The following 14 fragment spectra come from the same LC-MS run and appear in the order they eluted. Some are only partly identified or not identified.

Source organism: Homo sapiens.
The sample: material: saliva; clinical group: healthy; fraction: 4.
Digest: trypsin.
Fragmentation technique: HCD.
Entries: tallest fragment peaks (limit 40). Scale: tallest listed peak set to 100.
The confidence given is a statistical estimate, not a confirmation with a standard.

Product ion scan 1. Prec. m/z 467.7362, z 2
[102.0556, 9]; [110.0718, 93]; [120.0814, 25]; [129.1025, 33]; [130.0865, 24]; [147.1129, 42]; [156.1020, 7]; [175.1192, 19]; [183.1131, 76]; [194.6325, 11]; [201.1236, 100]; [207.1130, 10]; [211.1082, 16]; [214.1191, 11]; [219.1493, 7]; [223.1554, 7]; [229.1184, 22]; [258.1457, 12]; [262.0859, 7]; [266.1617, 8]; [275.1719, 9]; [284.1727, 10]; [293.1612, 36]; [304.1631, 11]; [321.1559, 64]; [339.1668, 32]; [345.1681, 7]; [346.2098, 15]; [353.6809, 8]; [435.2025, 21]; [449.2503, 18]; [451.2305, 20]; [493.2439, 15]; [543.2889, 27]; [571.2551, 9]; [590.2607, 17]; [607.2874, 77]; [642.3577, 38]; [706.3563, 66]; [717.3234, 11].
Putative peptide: EVVNM[Oxidation]AQK
Est. probability: 99%
Not ruled out: -
PTMs: oxidation on M5 | Chemical formula: C38H67N11O14S | Calculated mass: 933.4590 Da | Mass error: -1.2 ppm | Explained intensity: 54% | Backbone bonds with an ion: 6 of 7 | Species: Homo sapiens
Assigned peaks: 102.0556 is a1; 129.1025 is y1-H2O; 130.0865 is y1-NH3; 147.1129 is y1; 201.1236 is a2; 211.1082 is b2-H2O; 214.1191 is internal-VN; 229.1184 is b2; 258.1457 is y2-NH3; 262.0859 is internal-NM[Oxidation]; 275.1719 is y2; 345.1681 is y6-NH3++; 346.2098 is y3; 353.6809 is y6++; 493.2439 is y4; 543.2889 is y5-CH4SO; 571.2551 is b5-H2O; 590.2607 is y5-NH3; 607.2874 is y5; 642.3577 is y6-CH4SO; 706.3563 is y6

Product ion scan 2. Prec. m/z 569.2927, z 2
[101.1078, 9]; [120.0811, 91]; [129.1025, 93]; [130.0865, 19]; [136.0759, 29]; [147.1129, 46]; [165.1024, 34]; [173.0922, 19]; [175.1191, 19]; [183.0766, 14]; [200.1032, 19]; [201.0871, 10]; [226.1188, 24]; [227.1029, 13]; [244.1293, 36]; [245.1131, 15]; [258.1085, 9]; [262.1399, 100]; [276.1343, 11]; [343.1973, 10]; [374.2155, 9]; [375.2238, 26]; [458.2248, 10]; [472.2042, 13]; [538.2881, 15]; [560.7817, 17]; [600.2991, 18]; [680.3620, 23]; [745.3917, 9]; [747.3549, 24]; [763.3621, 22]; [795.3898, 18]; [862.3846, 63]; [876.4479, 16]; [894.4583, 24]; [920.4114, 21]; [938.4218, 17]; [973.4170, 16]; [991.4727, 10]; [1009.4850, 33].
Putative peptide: KDVDAAYLN[Deamidated]K
Est. probability: 99%
Not ruled out: -
PTMs: deamidation on N9 | Chemical formula: C50H80N12O18 | Calculated mass: 1136.5714 Da | Mass error: -0.4 ppm | Explained intensity: 62% | Backbone bonds with an ion: 8 of 9 | Species: Homo sapiens
Assigned peaks: 101.1078 is a1; 129.1025 is y1-H2O; 130.0865 is y1-NH3; 136.0759 is imm. Y; 147.1129 is y1; 226.1188 is b2-H2O; 227.1029 is b2-NH3; 244.1293 is b2; 245.1131 is y2-NH3; 258.1085 is internal-DAA; 262.1399 is y2; 343.1973 is b3; 375.2238 is y3; 458.2248 is b4; 538.2881 is y4; 560.7817 is prec-NH3++; 600.2991 is b6; 680.3620 is y6; 763.3621 is b7; 795.3898 is y7; 876.4479 is b8; 894.4583 is y8; 991.4727 is b9; 1009.4850 is y9

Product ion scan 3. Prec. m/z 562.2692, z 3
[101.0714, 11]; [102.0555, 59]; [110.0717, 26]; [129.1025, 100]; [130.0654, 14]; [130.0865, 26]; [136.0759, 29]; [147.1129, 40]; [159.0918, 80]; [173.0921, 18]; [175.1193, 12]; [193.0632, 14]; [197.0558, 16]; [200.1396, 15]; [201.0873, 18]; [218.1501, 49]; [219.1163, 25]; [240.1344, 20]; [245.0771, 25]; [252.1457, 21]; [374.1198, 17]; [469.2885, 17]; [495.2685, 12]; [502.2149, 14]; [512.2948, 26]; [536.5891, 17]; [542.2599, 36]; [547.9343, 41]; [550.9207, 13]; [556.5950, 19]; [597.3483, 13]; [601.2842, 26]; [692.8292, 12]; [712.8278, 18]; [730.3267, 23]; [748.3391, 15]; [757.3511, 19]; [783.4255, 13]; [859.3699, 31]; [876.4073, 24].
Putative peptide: KEDEVEEWQHR[Deamidated]AK
Est. probability: 98%
Not ruled out: -
PTMs: citrullination on R11 | Chemical formula: C72H109N21O26 | Calculated mass: 1683.7853 Da | Mass error: +0.3 ppm | Explained intensity: 58% | Backbone bonds with an ion: 7 of 12 | Species: Homo sapiens
Assigned peaks: 101.0714 is imm. Q; 102.0555 is imm. E; 110.0717 is imm. H; 129.1025 is y1-H2O; 130.0865 is y1-NH3; 147.1129 is y1; 159.0918 is imm. W; 200.1396 is y2-H2O; 218.1501 is y2; 240.1344 is b2-H2O; 374.1198 is internal-EDE; 495.2685 is y4-NH3; 502.2149 is b4; 512.2948 is y4; 556.5950 is prec-NH3+++; 601.2842 is b5; 730.3267 is b6; 859.3699 is b7

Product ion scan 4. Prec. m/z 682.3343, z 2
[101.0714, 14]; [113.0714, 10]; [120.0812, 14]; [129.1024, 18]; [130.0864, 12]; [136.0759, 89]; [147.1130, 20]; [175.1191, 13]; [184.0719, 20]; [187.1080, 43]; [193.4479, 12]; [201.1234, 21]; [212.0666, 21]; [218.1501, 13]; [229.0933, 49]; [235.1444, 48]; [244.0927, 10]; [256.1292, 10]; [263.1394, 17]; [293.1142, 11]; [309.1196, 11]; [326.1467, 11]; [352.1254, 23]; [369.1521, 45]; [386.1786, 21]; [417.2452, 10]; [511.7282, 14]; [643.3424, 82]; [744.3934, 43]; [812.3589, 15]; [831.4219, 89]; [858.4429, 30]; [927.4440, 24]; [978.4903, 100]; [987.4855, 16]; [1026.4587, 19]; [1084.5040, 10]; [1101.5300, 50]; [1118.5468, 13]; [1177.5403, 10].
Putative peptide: NNR[Deamidated]FSTPEQAAK
Est. probability: 99%
Not ruled out: -
PTMs: citrullination on R3 | Chemical formula: C57H90N18O21 | Calculated mass: 1362.6528 Da | Mass error: +0.9 ppm | Explained intensity: 53% | Backbone bonds with an ion: 8 of 11 | Species: Homo sapiens
Assigned peaks: 101.0714 is imm. Q; 120.0812 is imm. F; 129.1024 is y1-H2O; 130.0864 is y1-NH3; 147.1130 is y1; 201.1234 is y2-NH3; 212.0666 is b2-NH3; 218.1501 is y2; 229.0933 is b2; 369.1521 is b3-NH3; 386.1786 is b3; 417.2452 is y4; 643.3424 is y6; 744.3934 is y7; 831.4219 is y8; 978.4903 is y9; 1118.5468 is y10-NH3

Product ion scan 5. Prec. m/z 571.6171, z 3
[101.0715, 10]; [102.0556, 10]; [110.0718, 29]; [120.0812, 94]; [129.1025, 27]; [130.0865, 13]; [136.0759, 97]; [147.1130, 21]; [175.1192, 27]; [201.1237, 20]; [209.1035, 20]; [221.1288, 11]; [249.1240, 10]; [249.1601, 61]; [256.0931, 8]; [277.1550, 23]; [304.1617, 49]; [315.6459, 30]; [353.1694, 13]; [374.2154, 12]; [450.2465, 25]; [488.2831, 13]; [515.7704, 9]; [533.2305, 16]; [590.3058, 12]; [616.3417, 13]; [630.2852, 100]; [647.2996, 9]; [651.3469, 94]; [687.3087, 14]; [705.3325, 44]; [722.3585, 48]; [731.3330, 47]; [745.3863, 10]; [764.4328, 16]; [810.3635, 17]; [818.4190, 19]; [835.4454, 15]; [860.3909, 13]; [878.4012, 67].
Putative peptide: HALQ[Deamidated]RDIFTPNDER
Est. probability: 95%
Not ruled out: HALQR[Deamidated]DIFTPNDER - 5%
The site of the modification is ambiguous.
PTMs: deamidation on Q4 | Chemical formula: C73H113N23O25 | Calculated mass: 1711.8278 Da | Mass error: +1.0 ppm | Explained intensity: 53% | Backbone bonds with an ion: 8 of 13 | Species: Homo sapiens
Assigned peaks (top candidate): 102.0556 is imm. E; 110.0718 is imm. H; 120.0812 is imm. F; 175.1192 is y1; 209.1035 is b2; 221.1288 is internal-FT-CO; 249.1240 is internal-FT; 304.1617 is y2; 315.6459 is y5++; 353.1694 is b6-NH3++; 533.2305 is y4; 590.3058 is b5-NH3; 630.2852 is y5; 722.3585 is b6; 731.3330 is y6; 818.4190 is b7-NH3; 835.4454 is b7; 860.3909 is y7-H2O; 878.4012 is y7

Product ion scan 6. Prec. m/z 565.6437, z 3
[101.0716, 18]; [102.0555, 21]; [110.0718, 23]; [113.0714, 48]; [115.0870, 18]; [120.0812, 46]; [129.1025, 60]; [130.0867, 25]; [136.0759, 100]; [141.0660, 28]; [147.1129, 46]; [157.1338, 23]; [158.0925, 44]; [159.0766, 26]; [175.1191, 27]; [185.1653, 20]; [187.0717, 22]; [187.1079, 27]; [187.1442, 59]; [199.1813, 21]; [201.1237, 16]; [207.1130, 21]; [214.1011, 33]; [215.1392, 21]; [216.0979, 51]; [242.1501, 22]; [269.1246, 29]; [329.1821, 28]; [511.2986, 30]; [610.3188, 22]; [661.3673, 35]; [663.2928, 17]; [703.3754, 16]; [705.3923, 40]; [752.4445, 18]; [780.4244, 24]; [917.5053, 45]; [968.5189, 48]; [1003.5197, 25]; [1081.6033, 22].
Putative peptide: R[Deamidated]QSQLIDTLQHQVK
Est. probability: 85%
Not ruled out: something unlisted - 15%
PTMs: citrullination on R1 | Chemical formula: C72H123N23O24 | Calculated mass: 1693.9111 Da | Mass error: -1.1 ppm | Explained intensity: 31% | Backbone bonds with an ion: 6 of 13 | Species: Homo sapiens
Assigned peaks: 101.0716 is imm. Q; 110.0718 is imm. H; 129.1025 is y1-H2O; 130.0867 is y1-NH3; 147.1129 is y1; 269.1246 is b2-NH3; 329.1821 is internal-SQL; 511.2986 is y4; 705.3923 is y12++; 752.4445 is y6; 968.5189 is y8; 1081.6033 is y9

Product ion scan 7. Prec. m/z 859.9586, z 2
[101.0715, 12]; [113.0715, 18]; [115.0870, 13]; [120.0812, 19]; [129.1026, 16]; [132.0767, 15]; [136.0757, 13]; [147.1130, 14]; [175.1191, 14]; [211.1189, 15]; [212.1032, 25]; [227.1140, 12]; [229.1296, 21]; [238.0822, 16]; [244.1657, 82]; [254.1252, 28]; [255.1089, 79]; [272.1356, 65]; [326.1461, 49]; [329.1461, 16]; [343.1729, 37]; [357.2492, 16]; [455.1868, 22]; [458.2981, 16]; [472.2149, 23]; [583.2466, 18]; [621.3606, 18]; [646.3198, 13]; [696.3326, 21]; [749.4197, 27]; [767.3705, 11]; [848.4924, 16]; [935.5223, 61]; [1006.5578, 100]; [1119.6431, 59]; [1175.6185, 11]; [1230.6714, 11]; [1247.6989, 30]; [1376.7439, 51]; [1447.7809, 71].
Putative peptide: NR[Deamidated]AEQLASVQYTLPK
Est. probability: 99%
Not ruled out: -
PTMs: citrullination on R2 | Chemical formula: C75H123N21O25 | Calculated mass: 1717.8999 Da | Mass error: +1.6 ppm | Explained intensity: 85% | Backbone bonds with an ion: 13 of 14 | Species: Homo sapiens
Assigned peaks: 101.0715 is imm. Q; 129.1026 is y1-H2O; 136.0757 is imm. Y; 147.1130 is y1; 229.1296 is internal-R[Deamidated]A; 244.1657 is y2; 254.1252 is b2-H2O; 255.1089 is b2-NH3; 272.1356 is b2; 326.1461 is b3-NH3; 329.1461 is internal-AEQ; 343.1729 is b3; 357.2492 is y3; 455.1868 is b4-NH3; 458.2981 is y4; 472.2149 is b4; 583.2466 is b5-NH3; 621.3606 is y5; 696.3326 is b6-NH3; 749.4197 is y6; 767.3705 is b7-NH3; 848.4924 is y7; 935.5223 is y8; 1006.5578 is y9; 1119.6431 is y10; 1230.6714 is y11-NH3; 1247.6989 is y11; 1376.7439 is y12; 1447.7809 is y13

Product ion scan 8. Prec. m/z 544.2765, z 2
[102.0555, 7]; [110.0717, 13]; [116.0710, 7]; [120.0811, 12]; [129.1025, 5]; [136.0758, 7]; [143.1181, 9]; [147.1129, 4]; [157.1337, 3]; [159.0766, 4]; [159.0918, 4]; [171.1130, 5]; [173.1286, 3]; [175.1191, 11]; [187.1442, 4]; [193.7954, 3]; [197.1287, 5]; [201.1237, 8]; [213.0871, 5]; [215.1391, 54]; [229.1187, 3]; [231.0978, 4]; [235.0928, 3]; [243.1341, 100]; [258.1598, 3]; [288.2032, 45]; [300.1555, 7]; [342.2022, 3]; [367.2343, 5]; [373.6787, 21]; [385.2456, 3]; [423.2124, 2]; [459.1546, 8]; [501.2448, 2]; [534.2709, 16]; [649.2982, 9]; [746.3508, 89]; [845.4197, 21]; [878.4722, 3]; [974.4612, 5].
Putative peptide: LEVPDMN[Deamidated]IR
Est. probability: 99%
Not ruled out: -
PTMs: deamidation on N7 | Chemical formula: C46H78N12O16S | Calculated mass: 1086.5379 Da | Mass error: +0.5 ppm | Explained intensity: 79% | Backbone bonds with an ion: 7 of 8 | Species: Homo sapiens
Assigned peaks: 102.0555 is imm. E; 175.1191 is y1; 197.1287 is internal-VP; 201.1237 is internal-EV-CO; 213.0871 is internal-PD; 215.1391 is a2; 229.1187 is internal-EV; 243.1341 is b2; 288.2032 is y2; 342.2022 is b3; 373.6787 is y6++; 423.2124 is y7++; 459.1546 is internal-PDMN[Deamidated]; 534.2709 is y4; 649.2982 is y5; 746.3508 is y6; 845.4197 is y7; 974.4612 is y8

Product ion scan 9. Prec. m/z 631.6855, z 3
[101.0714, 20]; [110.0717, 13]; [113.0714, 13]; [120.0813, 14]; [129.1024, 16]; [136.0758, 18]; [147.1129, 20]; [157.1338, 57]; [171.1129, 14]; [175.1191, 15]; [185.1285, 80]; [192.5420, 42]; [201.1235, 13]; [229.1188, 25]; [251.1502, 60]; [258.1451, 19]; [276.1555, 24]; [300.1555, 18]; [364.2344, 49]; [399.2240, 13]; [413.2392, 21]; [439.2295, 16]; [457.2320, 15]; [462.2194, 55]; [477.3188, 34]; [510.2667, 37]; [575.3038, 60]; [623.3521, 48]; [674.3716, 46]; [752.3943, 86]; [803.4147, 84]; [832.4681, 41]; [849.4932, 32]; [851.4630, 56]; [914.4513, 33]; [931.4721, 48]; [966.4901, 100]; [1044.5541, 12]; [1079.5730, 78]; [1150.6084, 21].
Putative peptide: LHLITRN[Deamidated]LQEVLGEEK
Est. probability: 80%
Not ruled out: LHLITR[Deamidated]NLQEVLGEEK - 15%
The site of the modification is ambiguous.
Species: Homo sapiens
Assigned peaks (top candidate): 101.0714 is imm. Q; 110.0717 is imm. H; 129.1024 is y1-H2O; 147.1129 is y1; 171.1129 is internal-LG; 201.1235 is internal-N[Deamidated]L-CO; 229.1188 is internal-N[Deamidated]L; 251.1502 is b2; 258.1451 is y2-H2O; 276.1555 is y2; 300.1555 is internal-LGE; 364.2344 is b3; 399.2240 is internal-EVLG; 457.2320 is y8-H2O++; 462.2194 is y4; 477.3188 is b4; 575.3038 is y5; 674.3716 is y6; 803.4147 is y7; 832.4681 is b7-NH3; 849.4932 is b7; 914.4513 is y8-NH3; 931.4721 is y8; 1044.5541 is y9

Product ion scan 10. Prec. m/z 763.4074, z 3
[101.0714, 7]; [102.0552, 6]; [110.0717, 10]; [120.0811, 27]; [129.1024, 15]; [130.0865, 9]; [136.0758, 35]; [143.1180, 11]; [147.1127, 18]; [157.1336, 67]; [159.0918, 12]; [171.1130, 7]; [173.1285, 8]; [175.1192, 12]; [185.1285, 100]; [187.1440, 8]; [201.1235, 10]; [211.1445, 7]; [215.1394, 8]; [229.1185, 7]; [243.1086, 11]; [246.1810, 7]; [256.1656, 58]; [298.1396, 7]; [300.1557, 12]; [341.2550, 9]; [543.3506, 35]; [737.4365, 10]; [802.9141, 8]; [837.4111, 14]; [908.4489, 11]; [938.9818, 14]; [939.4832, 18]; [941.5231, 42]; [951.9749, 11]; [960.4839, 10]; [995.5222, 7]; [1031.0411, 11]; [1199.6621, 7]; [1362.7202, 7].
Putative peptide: IAAIDSLN[Deamidated]QYTRGFGHPSLVK
Est. probability: 55%
Not ruled out: IAAIDSLNQ[Deamidated]YTRGFGHPSLVK - 25%; something unlisted - 20%
The site of the modification is ambiguous.
Species: Homo sapiens
Assigned peaks (top candidate): 101.0714 is imm. Q; 110.0717 is imm. H; 120.0811 is imm. F; 129.1024 is y1-H2O; 130.0865 is y1-NH3; 136.0758 is imm. Y; 147.1127 is y1; 157.1336 is a2; 173.1285 is internal-SL-CO; 185.1285 is b2; 201.1235 is internal-SL; 215.1394 is y4-NH3++; 229.1185 is internal-ID; 246.1810 is y2; 256.1656 is b3; 300.1557 is internal-AID; 341.2550 is y3-H2O; 543.3506 is y5; 737.4365 is y7; 802.9141 is y14++; 941.5231 is y9; 951.9749 is y17-NH3++; 960.4839 is y17++

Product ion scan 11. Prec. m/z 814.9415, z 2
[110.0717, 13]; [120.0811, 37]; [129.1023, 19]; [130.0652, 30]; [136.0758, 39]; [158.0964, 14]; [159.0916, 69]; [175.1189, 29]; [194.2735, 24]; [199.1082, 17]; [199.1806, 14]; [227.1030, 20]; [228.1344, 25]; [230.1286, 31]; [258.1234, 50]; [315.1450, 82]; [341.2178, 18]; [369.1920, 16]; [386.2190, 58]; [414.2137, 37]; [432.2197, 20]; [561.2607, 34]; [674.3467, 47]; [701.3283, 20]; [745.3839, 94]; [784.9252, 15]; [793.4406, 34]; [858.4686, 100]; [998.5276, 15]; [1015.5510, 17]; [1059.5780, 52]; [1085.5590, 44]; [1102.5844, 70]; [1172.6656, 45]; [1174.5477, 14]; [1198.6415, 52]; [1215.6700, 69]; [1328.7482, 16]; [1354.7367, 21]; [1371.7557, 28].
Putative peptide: WAGVLSR[Deamidated]LALEQER
Est. probability: 99%
Not ruled out: -
PTMs: citrullination on R7 | Chemical formula: C72H117N21O22 | Calculated mass: 1627.8682 Da | Mass error: +0.1 ppm | Explained intensity: 70% | Backbone bonds with an ion: 11 of 13 | Species: Homo sapiens
Assigned peaks: 159.0916 is imm. W; 175.1189 is y1; 228.1344 is internal-AGV; 230.1286 is a2; 258.1234 is b2; 315.1450 is b3; 341.2178 is internal-AGVL; 386.2190 is a4; 414.2137 is b4; 432.2197 is y3; 561.2607 is y4; 674.3467 is y5; 745.3839 is y6; 858.4686 is y7; 998.5276 is y8-NH3; 1015.5510 is y8; 1085.5590 is y9-NH3; 1102.5844 is y9; 1198.6415 is y10-NH3; 1215.6700 is y10; 1354.7367 is y12-NH3; 1371.7557 is y12

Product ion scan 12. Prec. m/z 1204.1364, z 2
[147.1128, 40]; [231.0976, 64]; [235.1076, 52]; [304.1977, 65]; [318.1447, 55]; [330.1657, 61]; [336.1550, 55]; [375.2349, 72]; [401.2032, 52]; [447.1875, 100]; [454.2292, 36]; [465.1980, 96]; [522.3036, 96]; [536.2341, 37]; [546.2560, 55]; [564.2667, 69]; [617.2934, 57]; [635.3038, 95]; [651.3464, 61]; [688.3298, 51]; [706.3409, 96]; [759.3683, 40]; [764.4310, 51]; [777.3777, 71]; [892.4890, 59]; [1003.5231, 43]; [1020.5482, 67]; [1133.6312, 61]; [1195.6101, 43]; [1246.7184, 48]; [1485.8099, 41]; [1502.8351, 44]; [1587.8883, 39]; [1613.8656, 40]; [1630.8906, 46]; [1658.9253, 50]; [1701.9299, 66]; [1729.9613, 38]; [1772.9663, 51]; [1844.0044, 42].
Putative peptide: AYTEVAAAQQQLLQQLEFAR[Deamidated]K
Est. probability: 99%
Not ruled out: -
PTMs: citrullination on R20 | Chemical formula: C107H171N29O34 | Calculated mass: 2406.2543 Da | Mass error: +1.6 ppm | Explained intensity: 89% | Backbone bonds with an ion: 18 of 20 | Species: Homo sapiens
Assigned peaks: 147.1128 is y1; 231.0976 is internal-TE; 235.1076 is b2; 304.1977 is y2; 318.1447 is b3-H2O; 330.1657 is internal-TEV; 336.1550 is b3; 375.2349 is y3; 401.2032 is internal-TEVA; 447.1875 is b4-H2O; 465.1980 is b4; 522.3036 is y4; 546.2560 is b5-H2O; 564.2667 is b5; 617.2934 is b6-H2O; 635.3038 is b6; 651.3464 is y5; 688.3298 is b7-H2O; 706.3409 is b7; 759.3683 is b8-H2O; 764.4310 is y6; 777.3777 is b8; 892.4890 is y7; 1003.5231 is y8-NH3; 1020.5482 is y8; 1133.6312 is y9; 1246.7184 is y10; 1485.8099 is y12-NH3; 1502.8351 is y12; 1613.8656 is y13-NH3; 1630.8906 is y13; 1701.9299 is y14; 1772.9663 is y15; 1844.0044 is y16

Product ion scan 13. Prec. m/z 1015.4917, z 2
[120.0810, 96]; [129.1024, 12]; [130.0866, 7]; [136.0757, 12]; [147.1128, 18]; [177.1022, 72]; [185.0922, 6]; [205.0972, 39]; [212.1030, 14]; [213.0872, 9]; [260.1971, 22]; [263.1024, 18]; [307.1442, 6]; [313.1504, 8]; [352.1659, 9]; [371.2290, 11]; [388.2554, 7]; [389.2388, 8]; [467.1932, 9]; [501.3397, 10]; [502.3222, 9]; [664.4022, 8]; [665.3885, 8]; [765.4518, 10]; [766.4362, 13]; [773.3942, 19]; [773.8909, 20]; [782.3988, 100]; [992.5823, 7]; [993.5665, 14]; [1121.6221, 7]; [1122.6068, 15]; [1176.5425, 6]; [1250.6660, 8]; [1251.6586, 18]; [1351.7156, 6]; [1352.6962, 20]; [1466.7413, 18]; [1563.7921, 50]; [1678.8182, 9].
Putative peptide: GFFDPNTEENLTYLQ[Deamidated]LK
Est. probability: 65%
Not ruled out: GFFDPNTEEN[Deamidated]LTYLQLK - 30%
The site of the modification is ambiguous.
Species: Homo sapiens
Assigned peaks (top candidate): 120.0810 is imm. F; 129.1024 is y1-H2O; 130.0866 is y1-NH3; 136.0757 is imm. Y; 147.1128 is y1; 177.1022 is a2; 185.0922 is internal-DP-CO; 205.0972 is b2; 212.1030 is internal-PN; 213.0872 is internal-DP; 260.1971 is y2; 263.1024 is internal-FD; 313.1504 is internal-PNT; 352.1659 is b3; 371.2290 is y3-H2O; 389.2388 is y3; 467.1932 is b4; 502.3222 is y4; 665.3885 is y5; 766.4362 is y6; 773.3942 is y13-H2O++; 773.8909 is y13-NH3++; 782.3988 is y13++; 993.5665 is y8; 1122.6068 is y9; 1251.6586 is y10; 1352.6962 is y11; 1466.7413 is y12; 1563.7921 is y13; 1678.8182 is y14

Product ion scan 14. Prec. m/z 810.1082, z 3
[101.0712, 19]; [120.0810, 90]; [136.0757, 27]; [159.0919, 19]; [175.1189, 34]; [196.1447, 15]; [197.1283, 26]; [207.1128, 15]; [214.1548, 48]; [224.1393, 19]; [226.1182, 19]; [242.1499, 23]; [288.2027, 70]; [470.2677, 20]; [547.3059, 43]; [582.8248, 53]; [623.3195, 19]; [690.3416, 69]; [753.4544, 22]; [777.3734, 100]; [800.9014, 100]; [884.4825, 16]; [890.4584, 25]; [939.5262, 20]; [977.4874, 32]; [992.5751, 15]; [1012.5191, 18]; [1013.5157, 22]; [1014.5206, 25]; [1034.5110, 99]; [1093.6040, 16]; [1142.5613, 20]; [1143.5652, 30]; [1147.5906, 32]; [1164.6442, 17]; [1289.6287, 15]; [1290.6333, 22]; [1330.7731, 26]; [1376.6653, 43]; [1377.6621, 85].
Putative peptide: SPLLTQLWATAVLGSLSGTEDIR
Est. probability: 90%
Not ruled out: -
PTMs: none | Chemical formula: C108H178N28O35 | Calculated mass: 2427.3009 Da | Mass error: +0.8 ppm | Explained intensity: 40% | Backbone bonds with an ion: 10 of 22 | Species: Homo sapiens
Assigned peaks: 101.0712 is imm. Q; 159.0919 is imm. W; 175.1189 is y1; 288.2027 is y2; 690.3416 is y6; 753.4544 is b7; 777.3734 is y7; 890.4584 is y8; 939.5262 is b8; 977.4874 is y9; 1034.5110 is y10; 1093.6040 is b10-H2O; 1147.5906 is y11; 1164.6442 is b11-H2O